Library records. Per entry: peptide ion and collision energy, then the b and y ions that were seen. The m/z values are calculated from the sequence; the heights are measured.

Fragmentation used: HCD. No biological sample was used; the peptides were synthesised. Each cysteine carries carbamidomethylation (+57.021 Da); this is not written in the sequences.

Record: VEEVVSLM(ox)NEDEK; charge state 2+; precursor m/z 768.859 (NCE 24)
{147.113, 4} [y(1)]
{229.118, 55} [b(2)]
{276.155, 5} [y(2)]
{358.161, 74} [b(3)]
{391.182, 6} [y(3)]
{447.697, 1} [y(7)²⁺]
{457.229, 65} [b(4)]
{491.213, 2} [y(8)²⁺]
{520.225, 3} [y(4)]
{540.747, 7} [y(9)²⁺]
{556.298, 21} [b(5)]
{590.282, 2} [y(10)²⁺]
{634.268, 12} [y(5)]
{643.330, 4} [b(6)]
{654.803, 6} [y(11)²⁺]
{719.324, 2} [y(12)²⁺]
{756.414, 2} [b(7)]
{781.303, 25} [y(6)]
{894.387, 20} [y(7)]
{903.449, 2} [b(8)]
{981.419, 100} [y(8)]
{1017.492, 2} [b(9)]
{1080.488, 66} [y(9)]
{1146.535, 1} [b(10)]
{1179.556, 17} [y(10)]
{1261.562, 1} [b(11)]
{1308.599, 18} [y(11)]
{1390.604, 1} [b(12)]
{1437.641, 1} [y(12)]

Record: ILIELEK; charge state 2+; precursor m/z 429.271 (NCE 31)
{147.113, 20} [y(1)]
{227.175, 34} [b(2)]
{276.155, 16} [y(2)]
{389.239, 25} [y(3)]
{469.302, 3} [b(4)]
{518.282, 25} [y(4)]
{631.366, 100} [y(5)]
{744.450, 60} [y(6)]

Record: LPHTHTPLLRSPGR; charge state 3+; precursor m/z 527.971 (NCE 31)
{175.119, 6} [y(1)]
{211.144, 10} [b(2)]
{286.667, 1} [y(5)²⁺]
{329.193, 2} [y(3)]
{344.182, 1} [b(6)²⁺]
{348.203, 11} [b(3)]
{416.225, 4} [y(4)]
{448.277, 11} [y(8)²⁺]
{449.251, 3} [b(4)]
{498.801, 16} [y(9)²⁺]
{567.331, 60} [y(10)²⁺]
{572.326, 1} [y(5)]
{617.854, 100} [y(11)²⁺]
{686.384, 60} [y(12)²⁺]
{704.396, 1} [b(13)²⁺]
{734.910, 10} [y(13)²⁺]
{895.547, 2} [y(8)]
{996.595, 1} [y(9)]

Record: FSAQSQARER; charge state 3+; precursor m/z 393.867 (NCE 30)
{175.119, 7} [y(1)]
{235.108, 4} [b(2)]
{304.162, 2} [y(2)]
{330.183, 1} [y(5)²⁺]
{373.699, 10} [y(6)²⁺]
{437.728, 10} [y(7)²⁺]
{473.247, 59} [y(8)²⁺]
{516.763, 100} [y(9)²⁺]
{531.300, 1} [y(4)]
{659.358, 1} [y(5)]
{746.390, 2} [y(6)]

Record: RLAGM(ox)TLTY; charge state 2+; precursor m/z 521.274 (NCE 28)
{182.081, 93} [y(1)]
{270.192, 1} [b(2)]
{273.147, 5} [b(5)²⁺]
{283.129, 88} [y(2)]
{323.671, 16} [b(6)²⁺]
{341.230, 3} [b(3)]
{380.213, 5} [b(7)²⁺]
{396.213, 1} [y(3)]
{398.251, 3} [b(4)]
{430.737, 77} [b(8)²⁺]
{497.261, 2} [y(4)]
{545.286, 18} [b(5)]
{646.334, 69} [b(6)]
{759.418, 100} [b(7)]
{860.466, 63} [b(8)]

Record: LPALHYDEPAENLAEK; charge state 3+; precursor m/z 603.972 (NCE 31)
{147.113, 37} [y(1)]
{211.144, 22} [b(2)]
{276.155, 12} [y(2)]
{282.181, 15} [b(3)]
{347.193, 16} [y(3)]
{405.711, 8} [b(7)²⁺]
{436.230, 96} [y(8)²⁺]
{460.277, 10} [y(4)]
{470.232, 10} [b(8)²⁺]
{518.759, 12} [b(9)²⁺]
{532.324, 9} [b(5)]
{574.320, 25} [y(5)]
{675.820, 9} [b(12)²⁺]
{695.388, 13} [b(6)]
{703.362, 43} [y(6)]
{708.326, 29} [y(12)²⁺]
{732.362, 8} [b(13)²⁺]
{764.868, 11} [y(13)²⁺]
{774.399, 41} [y(7)]
{800.386, 35} [y(14)²⁺]
{810.414, 13} [b(7)]
{848.912, 100} [y(15)²⁺]
{871.452, 70} [y(8)]
{939.457, 29} [b(8)]
{1000.495, 10} [y(9)]
{1115.521, 12} [y(10)]
{1278.585, 18} [y(11)]

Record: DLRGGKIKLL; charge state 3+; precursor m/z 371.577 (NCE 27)
{132.102, 92} [y(1)]
{193.113, 3} [b(3)²⁺]
{229.118, 7} [b(2)]
{243.686, 9} [y(4)²⁺]
{245.186, 16} [y(2)]
{250.135, 1} [b(5)²⁺]
{307.734, 5} [y(5)²⁺]
{314.182, 13} [b(6)²⁺]
{364.755, 5} [y(7)²⁺]
{370.724, 18} [b(7)²⁺]
{373.281, 31} [y(3)]
{385.219, 8} [b(3)]
{434.772, 92} [b(8)²⁺]
{442.241, 4} [b(4)]
{442.806, 49} [y(8)²⁺]
{486.365, 26} [y(4)]
{491.314, 100} [b(9)²⁺]
{499.262, 28} [b(5)]
{499.348, 14} [y(9)²⁺]
{614.460, 1} [y(5)]
{627.357, 24} [b(6)]
{740.441, 20} [b(7)]
{868.536, 1} [b(8)]

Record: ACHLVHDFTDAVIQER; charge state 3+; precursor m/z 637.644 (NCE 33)
{175.119, 30} [y(1)]
{232.075, 21} [b(2)]
{273.156, 7} [y(4)²⁺]
{304.162, 9} [y(2)]
{359.676, 18} [b(6)²⁺]
{369.134, 25} [b(3)]
{417.190, 83} [b(7)²⁺]
{432.220, 38} [y(3)]
{482.218, 24} [b(4)]
{490.724, 20} [b(8)²⁺]
{541.248, 10} [b(9)²⁺]
{545.304, 100} [y(4)]
{581.286, 24} [b(5)]
{598.761, 69} [b(10)²⁺]
{634.280, 28} [b(11)²⁺]
{644.373, 58} [y(5)]
{665.823, 18} [y(11)²⁺]
{715.410, 68} [y(6)]
{718.345, 9} [b(6)]
{771.899, 5} [y(13)²⁺]
{830.437, 71} [y(7)]
{833.372, 15} [b(7)]
{840.429, 20} [y(14)²⁺]
{931.484, 55} [y(8)]
{980.441, 4} [b(8)]
{1078.553, 23} [y(9)]
{1193.580, 19} [y(10)]
{1196.515, 5} [b(10)]
{1267.552, 7} [b(11)]
{1330.639, 7} [y(11)]
{1366.621, 3} [b(12)]
{1429.707, 5} [y(12)]

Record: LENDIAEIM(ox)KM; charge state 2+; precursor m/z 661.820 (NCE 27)
{150.058, 4} [y(1)]
{243.134, 65} [b(2)]
{278.153, 27} [y(2)]
{357.177, 10} [b(3)]
{425.189, 26} [y(3)]
{472.204, 41} [b(4)]
{538.273, 25} [y(4)]
{540.757, 4} [y(9)²⁺]
{585.288, 12} [b(5)]
{605.278, 4} [y(10)²⁺]
{656.325, 10} [b(6)]
{667.315, 30} [y(5)]
{738.352, 100} [y(6)]
{785.368, 9} [b(7)]
{851.437, 27} [y(7)]
{898.452, 2} [b(8)]
{966.463, 24} [y(8)]
{1045.487, 5} [b(9)]
{1080.506, 93} [y(9)]
{1209.549, 15} [y(10)]

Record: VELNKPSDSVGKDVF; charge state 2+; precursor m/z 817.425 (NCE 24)
{166.086, 1} [y(1)]
{229.118, 19} [b(2)]
{265.155, 2} [y(2)]
{342.202, 5} [b(3)]
{456.245, 10} [b(4)]
{508.277, 4} [y(4)]
{565.298, 12} [y(5)]
{584.340, 9} [b(5)]
{589.806, 2} [y(11)²⁺]
{627.838, 6} [b(12)²⁺]
{646.828, 6} [y(12)²⁺]
{664.366, 2} [y(6)]
{681.393, 1} [b(6)]
{685.352, 62} [b(13)²⁺]
{703.370, 27} [y(13)²⁺]
{734.886, 100} [b(14)²⁺]
{751.398, 10} [y(7)]
{767.891, 6} [y(14)²⁺]
{866.425, 1} [y(8)]
{883.452, 11} [b(8)]
{953.457, 2} [y(9)]
{970.484, 2} [b(9)]
{1050.510, 41} [y(10)]
{1069.552, 12} [b(10)]
{1126.574, 4} [b(11)]
{1178.605, 6} [y(11)]
{1254.669, 4} [b(12)]
{1292.648, 4} [y(12)]
{1369.696, 2} [b(13)]
{1405.732, 3} [y(13)]

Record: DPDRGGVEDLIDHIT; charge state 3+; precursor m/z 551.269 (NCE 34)
{120.066, 17} [y(1)]
{213.087, 10} [b(2)]
{233.150, 7} [y(2)]
{242.611, 1} [b(4)²⁺]
{299.633, 21} [b(6)²⁺]
{299.663, 7} [y(5)²⁺]
{328.114, 3} [b(3)]
{349.167, 30} [b(7)²⁺]
{370.208, 50} [y(3)]
{413.688, 57} [b(8)²⁺]
{471.202, 40} [b(9)²⁺]
{484.215, 13} [b(4)]
{485.235, 89} [y(4)]
{527.744, 5} [b(10)²⁺]
{541.237, 4} [b(5)]
{584.286, 5} [b(11)²⁺]
{584.796, 1} [y(11)²⁺]
{598.258, 59} [b(6)]
{598.320, 40} [y(5)]
{697.326, 97} [b(7)]
{710.329, 5} [b(13)²⁺]
{720.360, 5} [y(13)²⁺]
{768.886, 1} [y(14)²⁺]
{826.369, 83} [b(8)]
{941.396, 100} [b(9)]
{955.473, 13} [y(8)]
{1054.480, 19} [b(10)]
{1167.564, 7} [b(11)]
{1168.584, 5} [y(11)]
{1282.591, 7} [b(12)]

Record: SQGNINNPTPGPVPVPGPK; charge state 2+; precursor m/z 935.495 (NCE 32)
{216.098, 16} [b(2)]
{244.166, 10} [y(2)]
{273.119, 4} [b(3)]
{301.187, 6} [y(3)]
{387.162, 16} [b(4)]
{398.240, 94} [y(4)]
{472.782, 6} [y(10)²⁺]
{500.246, 13} [b(5)]
{594.361, 48} [y(6)]
{614.289, 6} [b(6)]
{728.332, 8} [b(7)]
{790.482, 8} [y(8)]
{847.504, 10} [y(9)]
{926.433, 4} [b(9)]
{944.556, 100} [y(10)]
{1045.604, 12} [y(11)]
{1142.657, 92} [y(12)]
{1256.700, 19} [y(13)]
{1370.743, 24} [y(14)]